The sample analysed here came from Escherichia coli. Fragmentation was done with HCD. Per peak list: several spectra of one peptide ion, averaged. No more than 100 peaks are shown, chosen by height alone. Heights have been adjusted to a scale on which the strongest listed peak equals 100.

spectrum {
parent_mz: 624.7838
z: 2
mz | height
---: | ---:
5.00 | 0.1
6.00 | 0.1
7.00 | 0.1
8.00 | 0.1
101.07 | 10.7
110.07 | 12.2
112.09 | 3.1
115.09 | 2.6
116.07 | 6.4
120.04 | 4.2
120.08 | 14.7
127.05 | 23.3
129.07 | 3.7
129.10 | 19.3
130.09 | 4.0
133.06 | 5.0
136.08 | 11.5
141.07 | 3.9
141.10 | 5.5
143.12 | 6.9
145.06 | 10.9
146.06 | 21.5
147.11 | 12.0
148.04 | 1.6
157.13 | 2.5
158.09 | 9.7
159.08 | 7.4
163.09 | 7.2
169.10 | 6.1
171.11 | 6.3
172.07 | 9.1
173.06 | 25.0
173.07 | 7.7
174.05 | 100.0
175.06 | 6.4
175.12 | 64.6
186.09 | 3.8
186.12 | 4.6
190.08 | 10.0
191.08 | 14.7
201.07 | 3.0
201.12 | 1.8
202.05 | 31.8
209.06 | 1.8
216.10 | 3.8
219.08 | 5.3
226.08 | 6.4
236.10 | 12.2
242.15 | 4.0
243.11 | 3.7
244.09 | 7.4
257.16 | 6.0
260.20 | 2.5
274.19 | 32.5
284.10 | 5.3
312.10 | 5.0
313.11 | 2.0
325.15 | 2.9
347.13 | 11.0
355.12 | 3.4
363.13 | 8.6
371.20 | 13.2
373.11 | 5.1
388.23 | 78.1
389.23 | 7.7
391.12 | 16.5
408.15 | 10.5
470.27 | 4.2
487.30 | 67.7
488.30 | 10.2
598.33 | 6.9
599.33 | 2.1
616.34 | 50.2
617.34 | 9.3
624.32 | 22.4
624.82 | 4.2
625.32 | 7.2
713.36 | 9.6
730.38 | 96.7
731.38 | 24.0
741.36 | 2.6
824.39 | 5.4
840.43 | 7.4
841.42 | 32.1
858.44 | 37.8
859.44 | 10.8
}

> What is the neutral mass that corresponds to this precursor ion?
With 1.00728 as the proton mass, (m/z − 1.00728) × 2 = 1247.553 Da.

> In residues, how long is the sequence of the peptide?
10 residues.

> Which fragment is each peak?
y(1) +R 175.12, y(2) +V 274.19, y(3) +N 388.23, y(4) +V 487.30, y(5) +E 616.34, y(6) +N 730.38, y(7) +Q 858.44, b(2) +GD 173.06, b(3) +W(+31.99) 391.12, y(1)-17 158.09, y(2)-17 257.16, y(3)-17 371.20, y(4)-17 470.27, y(5)-18 598.33, y(6)-17 713.36, y(7)-18 840.43, y(7)-17 841.42, b(3)-18 373.11, a(2) 145.06, a(3) 363.13, internal NE-28 216.10, internal NE-18 226.08, internal QN 243.11, internal NE 244.09, internal W(+31.99)Q 347.13, immonium Q 101.07, immonium R-17 112.09, y(3) 13C 389.23, y(4) 13C 488.30, y(5)-18 13C 599.33, y(5) 13C 617.34, y(6) 13C 731.38, y(7) 13C 859.44

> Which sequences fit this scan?
GDW(+31.99)QNEVNVR [0.99]